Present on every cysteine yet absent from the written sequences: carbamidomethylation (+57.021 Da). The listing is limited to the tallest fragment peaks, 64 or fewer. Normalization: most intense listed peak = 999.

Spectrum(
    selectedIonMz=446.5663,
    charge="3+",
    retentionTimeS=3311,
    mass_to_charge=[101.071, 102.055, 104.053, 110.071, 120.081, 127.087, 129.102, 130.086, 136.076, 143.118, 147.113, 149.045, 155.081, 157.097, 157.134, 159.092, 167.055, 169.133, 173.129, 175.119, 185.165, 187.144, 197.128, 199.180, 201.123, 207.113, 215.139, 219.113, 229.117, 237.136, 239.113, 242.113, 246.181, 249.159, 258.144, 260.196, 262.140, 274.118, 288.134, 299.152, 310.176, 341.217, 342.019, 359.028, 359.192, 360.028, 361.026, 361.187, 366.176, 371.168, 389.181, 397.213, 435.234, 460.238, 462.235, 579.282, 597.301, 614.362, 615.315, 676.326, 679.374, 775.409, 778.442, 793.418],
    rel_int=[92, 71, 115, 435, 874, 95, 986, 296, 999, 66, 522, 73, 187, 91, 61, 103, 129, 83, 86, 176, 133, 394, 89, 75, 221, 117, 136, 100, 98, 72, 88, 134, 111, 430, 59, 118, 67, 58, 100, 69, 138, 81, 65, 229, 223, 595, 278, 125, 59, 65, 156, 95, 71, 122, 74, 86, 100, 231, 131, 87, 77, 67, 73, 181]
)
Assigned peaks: 147.11 y1 | 262.14 y2 | 359.19 y3 | 460.24 y4 | 597.30 y5 | 299.15 y5²⁺ | 793.42 y7 | 397.21 y7²⁺ | 157.10 b2 | 130.09 y1-NH3 | 579.28 y5-H2O | 775.41 y7-H2O | 462.24 y8-NH3²⁺ | 129.10 a2 | 242.11 internal PGS | 389.18 internal PGSF | 435.23 internal PVHT | 110.07 Imm-H | 120.08 Imm-F
Plausible peptides:
1) GVPGSFPVHTPDK	high
Precursor error: -0.4 ppm | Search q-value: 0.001

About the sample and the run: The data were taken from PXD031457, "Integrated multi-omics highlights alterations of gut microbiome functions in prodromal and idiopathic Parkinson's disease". Sample details: organism: human gut metagenome; material: feces. The protease here was trypsin. Acquired on Q Exactive HF.